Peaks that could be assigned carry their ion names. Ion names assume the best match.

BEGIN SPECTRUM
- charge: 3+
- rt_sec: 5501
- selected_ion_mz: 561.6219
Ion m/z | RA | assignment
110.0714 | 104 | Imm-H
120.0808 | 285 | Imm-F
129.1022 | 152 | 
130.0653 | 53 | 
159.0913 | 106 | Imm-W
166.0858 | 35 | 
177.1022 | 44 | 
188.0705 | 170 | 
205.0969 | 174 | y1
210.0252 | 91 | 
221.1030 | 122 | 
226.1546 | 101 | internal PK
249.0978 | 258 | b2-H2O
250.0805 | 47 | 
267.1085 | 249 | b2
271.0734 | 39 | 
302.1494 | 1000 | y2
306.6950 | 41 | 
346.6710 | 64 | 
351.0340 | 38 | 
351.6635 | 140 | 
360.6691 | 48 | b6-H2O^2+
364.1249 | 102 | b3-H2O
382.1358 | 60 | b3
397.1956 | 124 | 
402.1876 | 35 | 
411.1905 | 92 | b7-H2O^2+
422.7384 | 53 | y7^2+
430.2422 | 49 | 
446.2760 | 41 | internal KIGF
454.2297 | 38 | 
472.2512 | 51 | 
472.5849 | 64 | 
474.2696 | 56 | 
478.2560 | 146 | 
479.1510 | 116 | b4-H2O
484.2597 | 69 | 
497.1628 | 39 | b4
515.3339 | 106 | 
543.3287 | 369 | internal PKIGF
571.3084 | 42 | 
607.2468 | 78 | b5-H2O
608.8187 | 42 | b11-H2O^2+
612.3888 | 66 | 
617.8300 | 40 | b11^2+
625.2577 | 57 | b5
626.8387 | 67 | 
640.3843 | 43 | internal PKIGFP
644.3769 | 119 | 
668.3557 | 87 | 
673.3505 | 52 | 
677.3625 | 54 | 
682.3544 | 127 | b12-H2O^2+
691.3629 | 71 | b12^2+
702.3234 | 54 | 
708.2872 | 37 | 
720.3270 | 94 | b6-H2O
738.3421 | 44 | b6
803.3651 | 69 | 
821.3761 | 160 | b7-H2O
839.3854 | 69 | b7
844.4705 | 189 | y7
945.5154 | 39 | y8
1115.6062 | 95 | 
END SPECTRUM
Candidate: EHDDKLTPKIGFPW, probability 99%
Formula: C79H115N19O22; Error: -1.5 ppm; Matched intensity: 63%; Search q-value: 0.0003; Source protein: Radixin (RDX, P35241); Residues: 229-242; Protein's organism: Homo sapiens; Measured neutral mass: 1681.844 Da; Residues whose order the peaks leave open: E1-H2, P8-G11

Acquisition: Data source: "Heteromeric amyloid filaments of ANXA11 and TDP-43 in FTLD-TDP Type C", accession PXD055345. Biological source: Homo sapiens. Sample details: material: prefrontal cortex, sarkosyl-insoluble filament extract; clinical group: FTLD-TDP type C; extract: sarkosyl-insoluble, chymotrypsin digest; fraction: 1. The proteins had been digested by chymotrypsin. How were the spectra acquired? On Q Exactive Plus, using HCD.